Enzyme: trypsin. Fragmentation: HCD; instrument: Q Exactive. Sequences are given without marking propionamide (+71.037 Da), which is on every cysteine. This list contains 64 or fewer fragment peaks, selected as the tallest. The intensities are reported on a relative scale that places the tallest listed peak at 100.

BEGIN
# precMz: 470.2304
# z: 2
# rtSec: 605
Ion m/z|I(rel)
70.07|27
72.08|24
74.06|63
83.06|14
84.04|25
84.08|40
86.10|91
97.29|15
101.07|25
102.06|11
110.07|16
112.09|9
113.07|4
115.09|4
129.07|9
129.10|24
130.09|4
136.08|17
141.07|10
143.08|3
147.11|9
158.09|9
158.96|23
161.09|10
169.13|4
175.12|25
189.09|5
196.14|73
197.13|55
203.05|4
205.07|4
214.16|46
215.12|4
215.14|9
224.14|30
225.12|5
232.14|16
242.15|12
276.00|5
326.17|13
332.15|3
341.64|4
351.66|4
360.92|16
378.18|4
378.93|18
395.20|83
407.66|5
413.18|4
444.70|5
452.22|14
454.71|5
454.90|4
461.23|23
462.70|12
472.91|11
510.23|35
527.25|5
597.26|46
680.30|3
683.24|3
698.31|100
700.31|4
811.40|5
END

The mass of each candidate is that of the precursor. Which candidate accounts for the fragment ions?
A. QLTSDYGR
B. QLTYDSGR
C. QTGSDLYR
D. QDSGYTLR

A = QLTSDYGR.

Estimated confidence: firm, 99%
Fragment matches: 74.06 is imm T, 84.04 is imm Q-NH3, 86.10 is imm L/I, 101.07 is a1, 112.09 is imm R-NH3, 136.08 is imm Y, 158.09 is y1-NH3, 161.09 is internal TS-CO, 175.12 is y1, 189.09 is internal TS, 197.13 is internal LT-H2O, 214.16 is a2, 215.12 is y2-NH3, 215.14 is internal LT, 224.14 is b2-H2O, 225.12 is b2-NH3, 232.14 is y2, 242.15 is b2, 326.17 is b3-NH3, 378.18 is y3-NH3, 395.20 is y3, 461.23 is precursor-H2O 2+, 510.23 is y4, 527.25 is b5-H2O, 597.26 is y5, 680.30 is y6-H2O, 698.31 is y6, 811.40 is y7